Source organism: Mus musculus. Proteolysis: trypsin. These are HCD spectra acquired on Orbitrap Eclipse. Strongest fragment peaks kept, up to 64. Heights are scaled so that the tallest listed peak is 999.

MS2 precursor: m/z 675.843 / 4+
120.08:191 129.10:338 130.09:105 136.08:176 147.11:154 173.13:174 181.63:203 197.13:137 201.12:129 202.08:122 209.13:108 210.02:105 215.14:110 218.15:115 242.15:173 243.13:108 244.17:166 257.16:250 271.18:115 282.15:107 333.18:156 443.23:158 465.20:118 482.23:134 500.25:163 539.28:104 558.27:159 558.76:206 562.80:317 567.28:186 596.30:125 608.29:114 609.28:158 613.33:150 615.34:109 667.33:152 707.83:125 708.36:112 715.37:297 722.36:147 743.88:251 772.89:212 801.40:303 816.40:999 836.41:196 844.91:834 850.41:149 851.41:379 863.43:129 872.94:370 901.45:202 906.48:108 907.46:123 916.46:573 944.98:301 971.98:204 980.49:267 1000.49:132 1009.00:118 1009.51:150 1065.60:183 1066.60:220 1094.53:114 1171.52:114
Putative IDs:
#1 (+57.02)-QISNLQQSISDAEQRGENALKDAK - 60%
Peak annotations:
- y1-H2O+, 129.10
- y1-NH3+, 130.09
- y1+, 147.11
- y2-NH3+, 201.12
- y2+, 218.15
- a2+, 271.18
- b2-NH3+, 282.15
- y3+, 333.18
- b4-H2O+, 482.23
- b4+, 500.25
- b5-NH3+, 596.30
- b5+, 613.33
- y11++, 615.34
- y13++, 715.37
- y14++, 772.89
- y22+++, 801.40
- y15++, 816.40
- y16++, 872.94
- y17-H2O++, 907.46
- y17++, 916.46
- y18-NH3++, 971.98
- y18++, 980.49